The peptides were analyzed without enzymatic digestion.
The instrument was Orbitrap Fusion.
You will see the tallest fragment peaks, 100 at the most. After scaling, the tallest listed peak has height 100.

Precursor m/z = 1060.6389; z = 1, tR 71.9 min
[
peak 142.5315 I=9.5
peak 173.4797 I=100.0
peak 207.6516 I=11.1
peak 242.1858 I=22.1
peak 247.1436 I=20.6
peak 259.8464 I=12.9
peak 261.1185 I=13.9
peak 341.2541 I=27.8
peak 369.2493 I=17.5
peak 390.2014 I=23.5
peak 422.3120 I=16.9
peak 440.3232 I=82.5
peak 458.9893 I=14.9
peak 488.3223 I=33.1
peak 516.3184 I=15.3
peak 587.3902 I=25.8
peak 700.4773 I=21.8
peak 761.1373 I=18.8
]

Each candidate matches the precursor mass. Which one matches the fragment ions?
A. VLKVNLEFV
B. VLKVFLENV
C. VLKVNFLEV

B
b and y ions matched in the spectrum: 2 for A, 4 for B and 2 for C.

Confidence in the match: 0.95
Fragment assignments: b3 at 341.2541, int. FLE at 390.2014, b4-H2O at 422.3120, b4 at 440.3232, int. LKVF at 488.3223, b5 at 587.3902, b6 at 700.4773